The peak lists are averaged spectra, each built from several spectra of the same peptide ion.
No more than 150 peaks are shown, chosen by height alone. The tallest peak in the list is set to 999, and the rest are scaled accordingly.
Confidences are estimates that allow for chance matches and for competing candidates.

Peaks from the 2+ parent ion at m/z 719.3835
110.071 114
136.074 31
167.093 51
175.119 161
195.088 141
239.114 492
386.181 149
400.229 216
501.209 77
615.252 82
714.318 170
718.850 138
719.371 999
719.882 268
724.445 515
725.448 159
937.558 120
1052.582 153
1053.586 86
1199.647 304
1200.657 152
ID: THFDNVPVKPQR
Estimated confidence: 0.99
Modifications: none | Calculated monoisotopic mass: 1436.7524 Da | Intensity explained: 64% | Backbone bonds with an ion: 7 of 11 | Order taken from the database: T1-H2, P7-K9, P10-Q11
Ions assigned:
110.071 → imm(H)
175.119 → y1
239.114 → b2
386.181 → b3
400.229 → y3
501.209 → b4
615.252 → b5
714.318 → b6
724.445 → y6
725.448 → y6 13C
937.558 → y8
1052.582 → y9
1053.586 → y9 13C
1199.647 → y10
1200.657 → y10 13C

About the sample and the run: The sample under study is from Escherichia coli. The data were collected using HCD fragmentation.